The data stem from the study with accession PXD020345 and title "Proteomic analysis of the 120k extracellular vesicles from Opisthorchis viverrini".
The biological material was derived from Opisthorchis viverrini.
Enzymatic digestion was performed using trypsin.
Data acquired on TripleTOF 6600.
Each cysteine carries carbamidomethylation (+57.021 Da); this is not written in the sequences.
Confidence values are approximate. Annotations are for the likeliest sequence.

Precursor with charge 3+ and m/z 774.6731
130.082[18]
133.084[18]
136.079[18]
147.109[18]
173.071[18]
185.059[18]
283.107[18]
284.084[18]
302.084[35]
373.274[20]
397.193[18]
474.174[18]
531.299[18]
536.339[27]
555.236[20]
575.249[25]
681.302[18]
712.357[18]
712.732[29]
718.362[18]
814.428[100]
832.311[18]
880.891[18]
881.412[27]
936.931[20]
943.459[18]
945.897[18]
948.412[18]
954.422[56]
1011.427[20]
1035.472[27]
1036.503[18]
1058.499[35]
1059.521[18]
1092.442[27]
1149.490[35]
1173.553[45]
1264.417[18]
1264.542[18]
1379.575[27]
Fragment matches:
| m/z | ion |
|---|---|
| 284.084 | b3-H2O |
| 373.274 | y3 |
| 536.339 | y4 |
| 575.249 | b11++ |
| 718.362 | b6 |
| 814.428 | y6 |
| 880.891 | y15++ |
| 943.459 | y7 |
| 945.897 | y16-NH3++ |
| 948.412 | b8 |
| 954.422 | y16++ |
| 1058.499 | y8 |
| 1092.442 | b10 |
| 1149.490 | b11 |
| 1173.553 | y9 |
Likeliest peptide: [+42.0106]-GDSLFRDDSGGDDEYDYLIK
Confidence: firm
Close rivals: none close
Precursor mass error: +0.1 ppm | Backbone bonds with an ion: 11 of 19 | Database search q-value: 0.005 | Protein: Ras family protein (T265_13554, A0A074ZNC1) | Location: 2-21 | Taxon: Opisthorchis viverrini